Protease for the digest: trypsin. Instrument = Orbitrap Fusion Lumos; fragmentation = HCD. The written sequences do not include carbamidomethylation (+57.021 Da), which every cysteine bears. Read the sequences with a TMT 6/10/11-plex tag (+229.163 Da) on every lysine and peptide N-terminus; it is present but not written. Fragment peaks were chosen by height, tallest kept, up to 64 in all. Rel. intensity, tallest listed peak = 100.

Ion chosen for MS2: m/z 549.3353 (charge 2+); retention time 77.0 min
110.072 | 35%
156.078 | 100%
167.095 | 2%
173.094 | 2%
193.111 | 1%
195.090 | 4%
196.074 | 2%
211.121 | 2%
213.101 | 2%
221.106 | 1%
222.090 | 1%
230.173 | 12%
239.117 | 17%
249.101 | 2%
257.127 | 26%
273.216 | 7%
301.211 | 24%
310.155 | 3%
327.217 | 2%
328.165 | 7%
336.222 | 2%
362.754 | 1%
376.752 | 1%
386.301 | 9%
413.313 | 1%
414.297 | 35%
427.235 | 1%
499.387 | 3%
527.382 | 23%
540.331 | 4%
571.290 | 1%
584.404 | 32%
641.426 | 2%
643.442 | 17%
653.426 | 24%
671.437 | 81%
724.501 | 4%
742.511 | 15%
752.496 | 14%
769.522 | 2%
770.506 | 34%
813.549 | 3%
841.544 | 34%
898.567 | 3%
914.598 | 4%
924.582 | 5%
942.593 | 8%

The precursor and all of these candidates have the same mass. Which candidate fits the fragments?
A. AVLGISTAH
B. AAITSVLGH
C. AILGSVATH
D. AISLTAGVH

Answer: C
b and y ions matched in the spectrum: 5 for A, 4 for B, 13 for C and 4 for D.

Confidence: confident
Peak annotations: imm H (110.072), y1 (156.078), int AT (173.094), intact tag (230.173), y2-H2O (239.117), y2 (257.127), a1 (273.216), b1 (301.211), y3-H2O (310.155), y3 (328.165), a2 (386.301), b2 (414.297), y4 (427.235), a3 (499.387), b3 (527.382), precursor-H2O++ (540.331), y6 (571.290), b4 (584.404), a5 (643.442), b5-H2O (653.426), b5 (671.437), a6 (742.511), b6-H2O (752.496), b6 (770.506), a7 (813.549), b7 (841.544), a8 (914.598), b8-H2O (924.582), b8 (942.593)